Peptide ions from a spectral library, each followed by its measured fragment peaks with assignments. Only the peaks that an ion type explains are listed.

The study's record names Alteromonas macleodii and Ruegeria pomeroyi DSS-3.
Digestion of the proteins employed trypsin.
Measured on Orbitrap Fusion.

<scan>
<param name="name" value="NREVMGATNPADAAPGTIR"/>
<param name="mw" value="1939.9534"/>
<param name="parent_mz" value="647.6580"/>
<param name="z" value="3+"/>
<mass_to_charge>155.081 169.097 175.119 198.087 212.103 216.098 238.118 254.125 256.129 271.151 272.166 284.124 327.166 344.162 355.161 379.684 383.166 398.165 400.194 421.203 426.198 430.208 446.272 471.269 478.226 482.234 484.762 499.261 526.299 535.757 543.325 562.761 602.308 614.362 620.276 630.302 685.398 730.366 758.360 782.417 800.425 831.413 841.397 859.409 871.462 945.456 950.504 955.440 956.427 968.515 973.451 1082.558</mass_to_charge>
<y>3 11 12 4 12 8 3 4 5 4 11 44 3 3 12 5 4 3 5 6 7 3 8 3 6 3 16 13 14 4 100 5 4 31 3 20 52 12 28 3 76 7 19 19 27 14 4 4 10 44 74 3</y>
<label>"internal-PG" "internal-PA" "y1" "internal-TN-H2O" "internal-NP" "internal-TN" "internal-PGT-H2O" "b2-NH3" "internal-PGT" "b2" "y5^2" "internal-PAD" "internal-APGT" "b6^2" "internal-PADA" "b7^2" "b3-NH3" "internal-NPAD" "b3" "b8-H2O^2" "internal-PADAA" "b8^2" "y4" "a4" "b9-H2O^2" "b4-NH3" "y10^2" "b4" "y5-NH3" "b10^2" "y5" "b11-NH3^2" "a5" "y6" "b12-NH3^2" "b5" "y7" "a7" "b7" "y8-H2O" "y8" "a8" "b8-H2O" "b8" "y9" "a9" "y10-H2O" "b9-H2O" "b9-NH3" "y10" "b9" "y11"</label>
</scan>
Probability: 0.99

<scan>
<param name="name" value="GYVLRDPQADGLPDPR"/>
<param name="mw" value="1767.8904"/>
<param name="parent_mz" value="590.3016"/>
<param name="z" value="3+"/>
<mass_to_charge>175.119 193.097 221.092 242.629 255.144 272.171 320.161 341.145 412.183 654.357 704.373 840.420 929.483 1172.571</mass_to_charge>
<y>15 20 11 4 4 100 3 6 4 5 6 3 3 6</y>
<label>"y1" "a2" "b2" "y4^2" "y2-NH3" "y2" "b3" "internal-DPQ" "internal-DPQA" "y6" "b6" "y8" "b8" "b11"</label>
</scan>
Probability: 0.99

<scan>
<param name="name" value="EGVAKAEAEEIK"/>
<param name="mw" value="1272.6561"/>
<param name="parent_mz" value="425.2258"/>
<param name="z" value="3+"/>
<mass_to_charge>157.097 169.061 173.092 183.076 187.071 200.139 201.087 228.134 241.081 242.186 259.092 260.197 268.129 271.176 272.123 311.171 312.120 329.182 330.129 339.166 371.228 389.239 400.219 401.166 450.245 450.740 459.174 459.250 467.261 485.764 494.769 500.271 518.282 538.298 589.319 667.340 700.350 718.361 771.386 789.398 917.488</mass_to_charge>
<y>10 37 21 6 8 55 43 10 12 9 24 82 37 9 8 17 9 14 41 14 36 19 16 7 7 12 8 32 11 8 33 20 31 35 54 20 16 30 13 100 7</y>
<label>"internal-GV" "b2-H2O" "internal-AE-CO" "internal-AE-H2O" "b2" "internal-AK" "internal-AE" "internal-GVA" "internal-EE-H2O" "y2-H2O" "internal-EE" "y2" "b3-H2O" "internal-AKA" "internal-AEA" "internal-KAE-H2O" "internal-EAE-H2O" "internal-KAE" "internal-EAE" "b4-H2O" "y3-H2O" "y3" "internal-AKAE" "internal-AEAE" "y8-H2O^2" "y8-NH3^2" "internal-EAEE" "y8^2" "b5-H2O" "y9-H2O^2" "y9^2" "y4-H2O" "y4" "b6-H2O" "y5" "b7-H2O" "y6-H2O" "y6" "y7-H2O" "y7" "y8"</label>
</scan>
Probability: 0.99

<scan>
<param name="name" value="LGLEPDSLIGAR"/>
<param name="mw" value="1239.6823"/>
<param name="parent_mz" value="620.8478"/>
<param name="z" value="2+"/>
<mass_to_charge>158.092 171.113 175.119 185.092 199.180 213.087 215.139 225.123 227.175 243.133 246.156 256.201 266.186 282.108 284.196 286.150 300.119 300.155 303.177 385.246 399.234 405.726 413.199 413.239 414.732 416.261 526.287 529.345 616.376 731.402 810.444 811.433 828.456 939.488 957.498 1070.584 1127.604</mass_to_charge>
<y>1 16 6 1 3 3 5 2 4 9 1 1 1 1 16 1 3 10 11 6 2 1 2 4 10 9 1 3 26 8 2 2 100 5 14 2 8</y>
<label>"y1-NH3" "b2" "y1" "internal-PD-CO" "internal-LI-CO" "internal-PD" "internal-LE-CO" "internal-LE-H2O" "internal-LI" "internal-LE" "y2" "a3" "b3-H2O" "internal-PDS-H2O" "b3" "y3-NH3" "internal-PDS" "internal-GLE" "y3" "a4" "y4-NH3" "y8-H2O^2" "internal-PDSL" "b4" "y8^2" "y4" "internal-PDSLI" "y5" "y6" "y7" "y8-H2O" "y8-NH3" "y8" "y9-H2O" "y9" "y10" "y11"</label>
</scan>
Probability: 0.99

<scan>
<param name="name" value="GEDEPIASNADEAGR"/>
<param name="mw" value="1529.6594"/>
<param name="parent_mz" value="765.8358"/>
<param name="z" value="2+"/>
<mass_to_charge>159.076 175.119 183.149 187.071 211.144 217.081 227.067 232.140 245.077 273.121 282.180 284.088 302.098 303.177 342.127 403.146 413.128 431.141 432.219 528.190 547.245 550.772 618.285 732.330 819.357 872.385 890.395 1003.478 1100.532</mass_to_charge>
<y>12 16 41 32 19 5 3 6 29 3 12 4 47 14 4 9 5 6 19 4 12 35 4 18 57 4 100 27 93</y>
<label>"a2" "y1" "internal-PI-CO" "b2" "internal-PI" "internal-ED-CO" "internal-ED-H2O" "y2" "internal-ED" "internal-ASN" "internal-PIA" "b3-H2O" "b3" "y3" "internal-DEP" "a4" "b4-H2O" "b4" "y4" "b5" "y5" "y11^2" "y6" "y7" "y8" "y9-H2O" "y9" "y10" "y11"</label>
</scan>
Probability: 0.99

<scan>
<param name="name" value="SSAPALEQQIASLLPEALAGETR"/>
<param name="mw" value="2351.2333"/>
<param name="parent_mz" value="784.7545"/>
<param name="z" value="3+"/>
<mass_to_charge>157.061 175.119 228.097 276.166 282.180 298.140 314.207 411.223 462.231 472.245 527.287 533.269 646.353 667.336 717.389 846.429 912.438 943.483 1025.530 1056.567 1165.590 1327.729</mass_to_charge>
<y>6 12 9 13 5 15 15 9 13 17 6 13 9 7 18 8 7 100 5 9 9 5</y>
<label>"b2-H2O" "y1" "b3-H2O" "y2" "internal-PAL" "internal-PEA" "internal-SLL" "internal-PALE" "y4" "y9^2" "b6" "y5" "y6" "internal-PALEQQ" "y7" "y8" "b9" "y9" "b10" "y10" "b12-H2O" "y13"</label>
</scan>
Probability: 0.99